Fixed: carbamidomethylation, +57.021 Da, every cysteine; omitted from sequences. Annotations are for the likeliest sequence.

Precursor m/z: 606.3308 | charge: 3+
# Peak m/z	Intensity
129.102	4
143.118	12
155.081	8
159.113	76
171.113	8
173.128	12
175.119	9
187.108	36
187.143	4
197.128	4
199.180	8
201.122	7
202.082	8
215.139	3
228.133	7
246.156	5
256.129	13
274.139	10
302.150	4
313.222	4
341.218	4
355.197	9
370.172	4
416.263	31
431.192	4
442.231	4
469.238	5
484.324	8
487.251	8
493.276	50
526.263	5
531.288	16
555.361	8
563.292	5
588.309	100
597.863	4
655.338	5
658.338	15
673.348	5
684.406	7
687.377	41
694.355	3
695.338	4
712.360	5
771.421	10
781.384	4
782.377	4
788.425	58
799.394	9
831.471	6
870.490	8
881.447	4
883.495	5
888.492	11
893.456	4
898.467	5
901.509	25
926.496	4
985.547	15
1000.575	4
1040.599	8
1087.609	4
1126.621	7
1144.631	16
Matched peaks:
143.118 internal-GI-CO
159.113 a2+
171.113 internal-GI
173.128 internal-TV-CO
175.119 y1+
187.108 b2+
187.143 internal-LT-CO
197.128 internal-LT-H2O
201.122 internal-TV
202.082 internal-SN
215.139 internal-LT
246.156 y2+
256.129 b3-H2O+
274.139 b3+
355.197 b4-H2O+
416.263 y4+
442.231 b5-H2O+
531.288 y5+
588.309 y6+
655.338 b7-H2O+
673.348 b7+
687.377 y7+
712.360 b8-H2O+
788.425 y8+
799.394 b9-H2O+
883.495 y9-H2O+
898.467 b10-H2O+
901.509 y9+
1000.575 y10+
1087.609 y11+
1126.621 y12-H2O+
1144.631 y12+
Call: SVSVSNVGSVLTVGDGIAR
Posterior probability: 99%
Formula: C76H133N23O28 | Calculated mass: 1815.9690 Da | Matched intensity: 69% | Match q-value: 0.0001 | Neutral mass: 1815.971 Da

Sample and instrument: Recorded for this sample: organism: Synechococcus; treatment: cyanophage infection. Protease used: trypsin. Instrument = Q Exactive; fragmentation = HCD.